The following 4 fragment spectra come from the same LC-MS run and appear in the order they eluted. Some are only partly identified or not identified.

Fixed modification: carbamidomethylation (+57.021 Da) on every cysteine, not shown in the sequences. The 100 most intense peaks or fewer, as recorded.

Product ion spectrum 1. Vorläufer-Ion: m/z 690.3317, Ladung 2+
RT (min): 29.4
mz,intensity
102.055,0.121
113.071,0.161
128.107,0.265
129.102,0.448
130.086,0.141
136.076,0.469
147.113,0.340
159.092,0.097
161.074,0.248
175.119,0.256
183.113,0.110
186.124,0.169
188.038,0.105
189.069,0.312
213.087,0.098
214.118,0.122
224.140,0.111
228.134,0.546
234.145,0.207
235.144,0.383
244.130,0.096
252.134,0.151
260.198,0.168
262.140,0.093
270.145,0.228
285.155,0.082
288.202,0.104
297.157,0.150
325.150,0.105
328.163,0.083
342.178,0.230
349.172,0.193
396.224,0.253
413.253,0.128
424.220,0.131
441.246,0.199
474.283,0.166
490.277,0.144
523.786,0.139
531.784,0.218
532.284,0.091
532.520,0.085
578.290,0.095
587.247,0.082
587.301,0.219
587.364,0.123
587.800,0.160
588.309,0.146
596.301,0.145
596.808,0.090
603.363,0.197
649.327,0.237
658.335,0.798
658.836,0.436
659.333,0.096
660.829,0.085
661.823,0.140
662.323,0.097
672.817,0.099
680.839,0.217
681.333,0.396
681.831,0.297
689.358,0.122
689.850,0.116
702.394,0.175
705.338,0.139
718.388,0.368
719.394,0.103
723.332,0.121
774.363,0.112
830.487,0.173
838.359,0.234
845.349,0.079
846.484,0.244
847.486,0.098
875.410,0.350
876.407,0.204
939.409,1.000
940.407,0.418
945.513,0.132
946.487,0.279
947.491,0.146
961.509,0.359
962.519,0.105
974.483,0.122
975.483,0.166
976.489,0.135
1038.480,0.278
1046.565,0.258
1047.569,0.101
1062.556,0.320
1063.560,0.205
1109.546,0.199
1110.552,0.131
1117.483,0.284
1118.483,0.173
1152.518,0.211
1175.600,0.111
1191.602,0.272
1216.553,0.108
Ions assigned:
147.113	y1
234.145	y2
349.172	y3
723.332	y6
838.359	y7
939.409	y8
1038.480	y9
1152.518	y10
661.823	y12^2
228.134	b3
342.178	b4
441.246	b5
129.102	y1-H2O
130.086	y1-NH3
659.333	y6-CH4SO
774.363	y7-CH4SO
875.410	y8-CH4SO
974.483	y9-CH4SO
325.150	b4-NH3
424.220	b5-NH3
413.253	a5
285.155	internal GLN
662.323	y12^2 13C
876.407	y8-CH4SO 13C
940.407	y8 13C
Peptide call: GGLNVTDM[Oxidation]NLDSK [good, 90%]

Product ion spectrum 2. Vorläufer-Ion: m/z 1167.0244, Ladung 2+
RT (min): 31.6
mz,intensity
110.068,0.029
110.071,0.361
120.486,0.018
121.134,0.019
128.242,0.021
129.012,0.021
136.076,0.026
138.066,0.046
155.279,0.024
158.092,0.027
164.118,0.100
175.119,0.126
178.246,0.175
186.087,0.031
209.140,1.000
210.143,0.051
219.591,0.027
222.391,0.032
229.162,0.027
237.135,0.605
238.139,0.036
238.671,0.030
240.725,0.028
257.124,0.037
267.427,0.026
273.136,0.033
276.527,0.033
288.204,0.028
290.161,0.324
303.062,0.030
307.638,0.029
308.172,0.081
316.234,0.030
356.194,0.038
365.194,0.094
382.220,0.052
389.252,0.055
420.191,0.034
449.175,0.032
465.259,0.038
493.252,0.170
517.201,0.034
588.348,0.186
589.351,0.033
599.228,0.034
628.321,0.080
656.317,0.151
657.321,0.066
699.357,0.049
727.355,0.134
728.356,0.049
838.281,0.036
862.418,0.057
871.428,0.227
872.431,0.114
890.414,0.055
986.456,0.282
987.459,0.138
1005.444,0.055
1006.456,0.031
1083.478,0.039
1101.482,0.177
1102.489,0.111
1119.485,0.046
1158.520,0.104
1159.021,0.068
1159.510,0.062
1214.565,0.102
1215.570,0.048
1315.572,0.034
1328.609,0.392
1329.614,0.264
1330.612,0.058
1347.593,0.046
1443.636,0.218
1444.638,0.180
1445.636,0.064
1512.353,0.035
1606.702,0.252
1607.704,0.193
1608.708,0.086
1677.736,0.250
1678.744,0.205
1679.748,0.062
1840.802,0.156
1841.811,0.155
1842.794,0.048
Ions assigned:
175.119	y1
288.204	y2
389.252	y3
588.348	y5
871.428	y8
986.456	y9
1101.482	y10
1214.565	y11
1328.609	y12
1443.636	y13
1606.702	y14
1677.736	y15
1840.802	y16
237.135	b2
308.172	b3
365.194	b4
493.252	b5
656.317	b6
727.355	b7
890.414	b8
1005.444	b9
1119.485	b10
1347.593	b12
158.092	y1-NH3
1083.478	y10-H2O
290.161	b3-H2O
209.140	a2
465.259	a5
628.321	a6
699.357	a7
862.418	a8
1158.520	precursor-NH3^2
186.087	internal GQ
257.124	internal AGQ
356.194	internal VAGQ
420.191	internal AGQY
110.071	Imm-H
136.076	Imm-Y
210.143	a2 13C
238.139	b2 13C
589.351	y5 13C
657.321	b6 13C
728.356	b7 13C
872.431	y8 13C
987.459	y9 13C
1006.456	b9 13C
1102.489	y10 13C
1159.021	precursor-NH3^2 13C
1215.570	y11 13C
1329.614	y12 13C
1330.612	y12 13C2
1444.638	y13 13C
1445.636	y13 13C2
1607.704	y14 13C
1608.708	y14 13C2
1678.744	y15 13C
1679.748	y15 13C2
1841.811	y16 13C
Peptide call: HVAGQYAYDNLDDD[Dehydrated]GEAQTLR [fair, 65%]; alternatively HVAGQYAYDNLDDDGE[Dehydrated]AQTLR [speculative, 20%]
Same sequence; the site is what is uncertain.

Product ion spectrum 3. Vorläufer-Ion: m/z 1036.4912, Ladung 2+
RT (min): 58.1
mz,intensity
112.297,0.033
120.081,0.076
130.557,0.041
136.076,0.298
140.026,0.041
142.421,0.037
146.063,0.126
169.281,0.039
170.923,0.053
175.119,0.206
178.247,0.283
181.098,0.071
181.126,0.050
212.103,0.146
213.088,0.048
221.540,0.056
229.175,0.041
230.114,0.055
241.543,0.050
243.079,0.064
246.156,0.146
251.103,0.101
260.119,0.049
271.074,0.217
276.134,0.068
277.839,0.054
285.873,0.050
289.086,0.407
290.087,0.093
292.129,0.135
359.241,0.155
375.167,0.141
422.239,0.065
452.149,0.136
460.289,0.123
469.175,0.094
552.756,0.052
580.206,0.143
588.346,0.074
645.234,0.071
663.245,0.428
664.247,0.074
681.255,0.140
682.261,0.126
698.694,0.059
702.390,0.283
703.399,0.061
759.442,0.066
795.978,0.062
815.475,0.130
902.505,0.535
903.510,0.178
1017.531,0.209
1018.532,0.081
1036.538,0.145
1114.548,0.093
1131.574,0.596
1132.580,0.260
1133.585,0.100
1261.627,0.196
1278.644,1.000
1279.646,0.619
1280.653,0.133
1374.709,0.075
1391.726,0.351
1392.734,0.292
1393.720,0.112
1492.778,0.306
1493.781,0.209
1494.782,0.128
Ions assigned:
175.119	y1
246.156	y2
359.241	y3
460.289	y4
588.346	y5
702.390	y6
815.475	y7
902.505	y8
1017.531	y9
1131.574	y10
1278.644	y11
1391.726	y12
1492.778	y13
289.086	b2
452.149	b3
580.206	b4
681.255	b5
1114.548	y10-NH3
1261.627	y11-NH3
1374.709	y12-NH3
271.074	b2-H2O
663.245	b5-H2O
146.063	a1
212.103	internal QT-H2O
230.114	internal QT
292.129	internal YQ
120.081	Imm-F
136.076	Imm-Y
290.087	b2 13C
664.247	b5-H2O 13C
682.261	b5 13C
703.399	y6 13C
903.510	y8 13C
1018.532	y9 13C
1132.580	y10 13C
1133.585	y10 13C2
1279.646	y11 13C
1280.653	y11 13C2
1392.734	y12 13C
1493.781	y13 13C
1494.782	y13 13C2
Peptide call: [Acetyl]-MDYQTLFNDSINQTLAR [good, 85%]

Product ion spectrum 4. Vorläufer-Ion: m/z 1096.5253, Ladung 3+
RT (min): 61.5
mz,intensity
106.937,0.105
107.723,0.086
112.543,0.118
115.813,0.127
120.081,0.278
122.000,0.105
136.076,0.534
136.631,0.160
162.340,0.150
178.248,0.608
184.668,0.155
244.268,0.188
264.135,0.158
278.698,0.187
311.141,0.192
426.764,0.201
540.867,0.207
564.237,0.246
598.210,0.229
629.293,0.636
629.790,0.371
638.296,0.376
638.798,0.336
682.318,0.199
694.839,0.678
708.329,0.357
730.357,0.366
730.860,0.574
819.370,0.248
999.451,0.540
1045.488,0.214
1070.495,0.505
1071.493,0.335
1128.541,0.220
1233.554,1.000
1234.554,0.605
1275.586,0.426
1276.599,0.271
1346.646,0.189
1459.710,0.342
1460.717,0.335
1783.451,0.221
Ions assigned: -
Peptide call: no peptide assigned

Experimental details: The sample derives from Prevotella intermedia ATCC 25611 = DSM 20706. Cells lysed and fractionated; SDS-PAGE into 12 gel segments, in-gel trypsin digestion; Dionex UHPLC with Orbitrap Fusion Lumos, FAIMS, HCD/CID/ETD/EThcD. Sample details: strain: ATCC 25611. Proteins were cut into peptides with trypsin. Run on Orbitrap Fusion Lumos.